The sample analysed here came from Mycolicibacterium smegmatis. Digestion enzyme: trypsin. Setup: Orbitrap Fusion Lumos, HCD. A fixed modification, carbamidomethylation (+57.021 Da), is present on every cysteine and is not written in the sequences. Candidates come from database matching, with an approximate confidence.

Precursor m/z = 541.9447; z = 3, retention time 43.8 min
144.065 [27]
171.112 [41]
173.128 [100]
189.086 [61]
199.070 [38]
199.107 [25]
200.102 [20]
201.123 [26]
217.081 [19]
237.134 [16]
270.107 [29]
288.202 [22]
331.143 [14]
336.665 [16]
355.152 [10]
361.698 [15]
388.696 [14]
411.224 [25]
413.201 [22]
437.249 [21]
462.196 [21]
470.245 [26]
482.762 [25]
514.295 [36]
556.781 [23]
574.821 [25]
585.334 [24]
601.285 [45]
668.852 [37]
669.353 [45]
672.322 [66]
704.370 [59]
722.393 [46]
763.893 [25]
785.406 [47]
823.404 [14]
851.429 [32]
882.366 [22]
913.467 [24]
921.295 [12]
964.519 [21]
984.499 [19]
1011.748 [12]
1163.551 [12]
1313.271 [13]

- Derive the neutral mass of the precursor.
  The calculation (m/z − 1.00728) × 3 returns 1622.812 Da.

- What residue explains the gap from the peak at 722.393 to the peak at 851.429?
  A gap of 129.036 fits glutamate (E), residue mass 129.043.

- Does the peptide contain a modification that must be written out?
  No, there is none to report.

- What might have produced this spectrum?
  DTAGMLALEHAPELR
Confidence: 99%

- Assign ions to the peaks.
  189.086 (a2), 704.370 (y13 2+), 722.393 (y6), 669.353 (y12 2+ isotope), 199.070 (b2-H2O), 668.852 (y12 2+), 514.295 (y4), 851.429 (y7), 270.107 (b3-H2O), 574.821 (y10 2+), 482.762 (y8 2+), 411.224 (int APEL), 585.334 (y5), 288.202 (y2), 964.519 (y8), 217.081 (b2), 361.698 (y6 2+)

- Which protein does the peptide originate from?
  Putative CydC ABC transporter (MSMEG3240, A4ZHS8), residues 202 to 216 (other genes whose proteins hold it: 1).

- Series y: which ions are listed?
  y2, y4, y5, y6, y7, y8, y10, y12 and y13.

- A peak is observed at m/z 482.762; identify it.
  m/z 482.762 is due to y8 2+, that is, the last 8 residues (LEHAPELR), charge 2+.